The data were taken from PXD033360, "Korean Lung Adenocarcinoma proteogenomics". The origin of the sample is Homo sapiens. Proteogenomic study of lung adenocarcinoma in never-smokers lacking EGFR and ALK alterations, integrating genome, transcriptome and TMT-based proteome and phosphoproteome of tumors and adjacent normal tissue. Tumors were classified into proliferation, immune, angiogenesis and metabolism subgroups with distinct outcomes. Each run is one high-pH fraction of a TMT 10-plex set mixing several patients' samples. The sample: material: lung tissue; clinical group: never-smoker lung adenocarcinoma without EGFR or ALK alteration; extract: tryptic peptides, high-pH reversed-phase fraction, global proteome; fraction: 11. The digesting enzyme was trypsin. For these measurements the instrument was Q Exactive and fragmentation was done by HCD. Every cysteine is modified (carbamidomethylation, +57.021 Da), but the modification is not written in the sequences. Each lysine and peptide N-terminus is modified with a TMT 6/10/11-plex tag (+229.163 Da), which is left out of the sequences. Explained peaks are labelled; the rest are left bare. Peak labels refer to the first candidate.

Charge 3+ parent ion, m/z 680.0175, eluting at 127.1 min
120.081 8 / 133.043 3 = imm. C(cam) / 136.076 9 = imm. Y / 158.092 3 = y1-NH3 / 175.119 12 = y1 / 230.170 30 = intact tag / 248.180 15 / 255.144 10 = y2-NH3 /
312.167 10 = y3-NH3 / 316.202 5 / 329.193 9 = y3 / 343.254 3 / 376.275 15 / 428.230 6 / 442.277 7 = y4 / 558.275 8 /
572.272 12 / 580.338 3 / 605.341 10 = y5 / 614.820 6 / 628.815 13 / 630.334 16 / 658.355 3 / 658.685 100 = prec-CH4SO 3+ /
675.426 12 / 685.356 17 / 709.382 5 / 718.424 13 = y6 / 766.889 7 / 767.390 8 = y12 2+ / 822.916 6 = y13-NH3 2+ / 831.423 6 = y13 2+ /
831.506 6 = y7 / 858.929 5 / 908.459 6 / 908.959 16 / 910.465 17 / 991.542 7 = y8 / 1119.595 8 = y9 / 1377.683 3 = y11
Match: M[Oxidation]QREEQCILYLGPR
Probability: 99%
Chemical formula: C84[13C]4H145N24[15N]O26S2; Mass error: -1.6 ppm; Share of listed intensity explained: 57%; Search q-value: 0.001; Protein's organism: Homo sapiens; Stretches of unproven order: G12-P13